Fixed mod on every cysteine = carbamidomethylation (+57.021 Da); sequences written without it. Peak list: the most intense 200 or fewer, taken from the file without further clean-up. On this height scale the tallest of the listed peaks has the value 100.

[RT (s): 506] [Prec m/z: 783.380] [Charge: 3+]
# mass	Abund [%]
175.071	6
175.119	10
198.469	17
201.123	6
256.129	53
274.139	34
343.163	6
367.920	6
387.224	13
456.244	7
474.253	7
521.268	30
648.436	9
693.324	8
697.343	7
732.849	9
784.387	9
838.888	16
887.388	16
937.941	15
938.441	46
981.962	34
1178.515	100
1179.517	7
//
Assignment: SSVLSPTPDSKAPGHGHGDSTASR (90%)
Modifications: none; Elemental formula: C96H154N32O37; Monoisotopic mass: 2347.1153 Da; Share of listed intensity explained: 72%; Source protein: Uncharacterized protein (SMACR_03665, A0A8S8ZZV3); Location: 68-91; Observed mass: 2347.118 Da
Assignments: y12 at 1178.515; b3-H2O at 256.129; b3 at 274.139; y5 at 521.268; y9 at 887.388; y17++ at 838.888; y19++ at 937.941; b4 at 387.224; y1 at 175.119; y15++ at 732.849; y7 at 693.324; b5 at 474.253; y12 iso1 at 1179.517; b5-H2O at 456.244; internal LS at 201.123; b2 at 175.071

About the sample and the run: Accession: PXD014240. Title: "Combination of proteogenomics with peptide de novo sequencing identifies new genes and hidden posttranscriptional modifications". Sample species: Sordaria macrospora. The sample: strain: R19027 (wild type); genotype: wild type; genome: PRJNA391581; material: mycelium; time: 7 days; medium: BMM liquid medium; method: trypsin digestion, pH 8. Proteins were digested with trypsin.